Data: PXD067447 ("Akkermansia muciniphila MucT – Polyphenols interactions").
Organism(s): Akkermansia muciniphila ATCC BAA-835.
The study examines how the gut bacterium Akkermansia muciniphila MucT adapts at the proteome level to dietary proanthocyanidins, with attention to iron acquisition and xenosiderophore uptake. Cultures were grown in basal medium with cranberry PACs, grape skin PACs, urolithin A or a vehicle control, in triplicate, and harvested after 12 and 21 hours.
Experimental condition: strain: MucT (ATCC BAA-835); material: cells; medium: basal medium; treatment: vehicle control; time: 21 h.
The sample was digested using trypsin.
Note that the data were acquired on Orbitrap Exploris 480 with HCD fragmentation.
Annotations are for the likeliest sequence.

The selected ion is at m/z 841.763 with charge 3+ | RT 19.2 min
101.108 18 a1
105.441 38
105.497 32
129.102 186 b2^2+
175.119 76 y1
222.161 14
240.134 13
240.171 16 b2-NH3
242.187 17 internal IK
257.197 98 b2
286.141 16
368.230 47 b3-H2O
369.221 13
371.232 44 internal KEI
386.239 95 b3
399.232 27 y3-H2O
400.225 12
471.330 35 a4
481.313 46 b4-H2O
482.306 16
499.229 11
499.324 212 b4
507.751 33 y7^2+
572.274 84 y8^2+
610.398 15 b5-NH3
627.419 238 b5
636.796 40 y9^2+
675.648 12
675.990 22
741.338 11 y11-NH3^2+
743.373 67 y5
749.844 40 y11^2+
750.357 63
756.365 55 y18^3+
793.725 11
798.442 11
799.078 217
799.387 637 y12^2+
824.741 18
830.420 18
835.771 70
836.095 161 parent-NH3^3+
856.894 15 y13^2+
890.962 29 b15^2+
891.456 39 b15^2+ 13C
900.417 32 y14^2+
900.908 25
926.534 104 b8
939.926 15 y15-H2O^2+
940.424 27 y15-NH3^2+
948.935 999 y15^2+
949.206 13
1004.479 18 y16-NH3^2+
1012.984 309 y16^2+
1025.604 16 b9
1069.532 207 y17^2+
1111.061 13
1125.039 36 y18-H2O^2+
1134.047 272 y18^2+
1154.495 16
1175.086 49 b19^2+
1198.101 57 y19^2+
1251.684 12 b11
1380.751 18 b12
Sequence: KKEIKPSDVPEEERDYYLER
Confidence: very high
Could also be: nothing close
Formula: C111H175N29O38
Theoretical neutral mass: 2522.2653 Da
Matched intensity: 87%
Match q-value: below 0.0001
Protein: succinate dehydrogenase (Amuc_0985, B2UQS9)
Measured neutral mass: 2522.267 Da